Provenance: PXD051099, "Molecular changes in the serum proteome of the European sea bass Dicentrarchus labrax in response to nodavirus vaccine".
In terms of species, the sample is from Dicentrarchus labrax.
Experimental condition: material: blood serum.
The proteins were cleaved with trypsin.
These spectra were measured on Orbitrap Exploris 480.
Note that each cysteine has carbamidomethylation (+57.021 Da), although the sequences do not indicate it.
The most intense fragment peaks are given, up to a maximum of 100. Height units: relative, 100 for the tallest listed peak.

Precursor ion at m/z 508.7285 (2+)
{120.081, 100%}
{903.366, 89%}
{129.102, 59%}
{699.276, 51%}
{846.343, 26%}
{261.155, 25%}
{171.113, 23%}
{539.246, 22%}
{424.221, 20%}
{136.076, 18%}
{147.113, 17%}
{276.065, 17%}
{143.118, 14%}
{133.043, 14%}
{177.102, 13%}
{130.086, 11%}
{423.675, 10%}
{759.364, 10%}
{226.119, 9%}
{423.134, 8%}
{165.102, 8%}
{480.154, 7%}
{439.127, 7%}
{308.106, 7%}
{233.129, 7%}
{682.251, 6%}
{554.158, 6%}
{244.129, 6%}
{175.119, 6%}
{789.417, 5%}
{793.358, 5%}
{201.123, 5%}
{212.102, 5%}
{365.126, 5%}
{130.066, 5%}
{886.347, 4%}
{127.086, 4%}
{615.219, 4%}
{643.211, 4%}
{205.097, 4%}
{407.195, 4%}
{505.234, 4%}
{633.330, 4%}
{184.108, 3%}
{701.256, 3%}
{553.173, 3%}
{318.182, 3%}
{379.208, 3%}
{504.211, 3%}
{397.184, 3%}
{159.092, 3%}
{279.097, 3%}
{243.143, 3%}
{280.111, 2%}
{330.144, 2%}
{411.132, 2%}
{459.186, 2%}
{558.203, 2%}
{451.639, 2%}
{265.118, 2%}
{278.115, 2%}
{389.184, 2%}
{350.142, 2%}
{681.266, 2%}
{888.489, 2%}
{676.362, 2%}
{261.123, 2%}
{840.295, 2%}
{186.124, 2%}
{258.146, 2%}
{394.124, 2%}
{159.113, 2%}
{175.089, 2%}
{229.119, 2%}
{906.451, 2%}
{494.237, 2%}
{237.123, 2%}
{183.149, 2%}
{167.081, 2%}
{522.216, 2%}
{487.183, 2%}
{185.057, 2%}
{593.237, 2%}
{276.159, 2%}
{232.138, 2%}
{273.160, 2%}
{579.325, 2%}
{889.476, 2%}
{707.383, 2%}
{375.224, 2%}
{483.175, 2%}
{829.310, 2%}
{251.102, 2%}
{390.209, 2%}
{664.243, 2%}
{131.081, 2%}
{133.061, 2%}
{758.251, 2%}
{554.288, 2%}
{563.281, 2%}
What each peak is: y1 +K at 147.113, y2 +N at 261.155, y3 +Y at 424.221, y4 +D at 539.246, y5 +C at 699.276, y5²⁺ at 350.142, y6 +F at 846.343, y6²⁺ at 423.675, y7 +G at 903.366, b2 +LG at 171.113, b3 +F at 318.182, b5 +CD at 593.237, y1-H2O at 129.102, y1-NH3 at 130.086, y2-H2O at 243.143, y2-NH3 at 244.129, y3-NH3 at 407.195, y4-NH3 at 522.216, y4-H2O²⁺ at 261.123, y5-H2O at 681.266, y5-NH3 at 682.251, y7-NH3 at 886.347, a2 at 143.118, GF-CO internal at 177.102, GF internal at 205.097, DY-CO internal at 251.102, CD internal at 276.065, YN internal at 278.115, DY internal at 279.097, FC-CO internal at 280.111, FC internal at 308.106, GFC internal at 365.126, FCD internal at 423.134, CDY internal at 439.127, GFCD internal at 480.154, CDYN internal at 553.173, immonium F at 120.081, immonium C(cam) at 133.043, immonium Y at 136.076
Interpretation: LGFCDYNK (99%)
Formula: C45H65N11O14S; Theoretical neutral mass: 1015.4433 Da; Precursor error: -0.9 ppm; Bond coverage: 7 of 7; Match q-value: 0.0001; Protein's organism: Dicentrarchus labrax; Precursor neutral mass: 1015.442 Da; Order not shown by the fragments: none